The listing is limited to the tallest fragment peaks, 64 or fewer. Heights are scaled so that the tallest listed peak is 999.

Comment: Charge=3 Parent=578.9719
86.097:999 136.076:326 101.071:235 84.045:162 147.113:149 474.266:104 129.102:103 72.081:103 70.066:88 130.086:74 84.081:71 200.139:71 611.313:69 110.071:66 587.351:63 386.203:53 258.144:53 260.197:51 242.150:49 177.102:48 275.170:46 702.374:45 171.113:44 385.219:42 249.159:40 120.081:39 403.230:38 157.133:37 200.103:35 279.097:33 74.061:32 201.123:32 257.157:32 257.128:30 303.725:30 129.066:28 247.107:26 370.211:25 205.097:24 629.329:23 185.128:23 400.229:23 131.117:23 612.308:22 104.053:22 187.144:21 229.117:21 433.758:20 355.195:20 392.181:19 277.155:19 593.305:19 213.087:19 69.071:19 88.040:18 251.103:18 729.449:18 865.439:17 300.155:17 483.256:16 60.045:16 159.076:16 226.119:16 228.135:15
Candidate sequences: {"IGAQTGTLQYDLAQQK": 0.99}
Modifications: none
Elemental formula: C75H123N21O26
Mass error: -0.5 ppm
Intensity explained: 77%
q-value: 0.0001
From protein: Periplasmic component/domain (HisJ) (FTRO_0080690, A0A3F3HB77)
Protein positions: 156-171
Neutral mass: 1733.894 Da
Assigned peaks: 86.097 imm. L/I, 136.076 imm. Y, 101.071 imm. Q, 84.045 imm. Q-17, 147.113 y1, 474.266 y4, 129.102 y1-18, 130.086 y1-17, 84.081 imm. K-17, 611.313 b7-18, 587.351 y5, 386.203 y3-17, 258.144 y2-17, 242.150 b3, 275.170 y2, 702.374 y6, 171.113 b2, 385.219 y3-18, 403.230 y3, 157.133 internal-LA-28, 200.103 internal-AQ, 279.097 internal-YD, 74.061 y1^2+, 201.123 internal-DL-28, 129.066 internal-GA, 370.211 b4, 629.329 b7, 185.128 internal-LA, 229.117 internal-DL, 392.181 internal-YDL, 88.040 imm. D, 251.103 internal-YD-28, 865.439 y7, 300.155 internal-DLA, 159.076 internal-TG

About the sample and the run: This one is from Fructobacillus tropaeoli. Recorded for this sample: strain: CRL 2034; material: cell-free extract; medium: MRSf; time: 24 h growth; extract: size-exclusion chromatography selenium peak fraction, trypsin digest. The digest was prepared with trypsin. The measurements used Q Exactive HF as the mass spectrometer and HCD for fragmentation.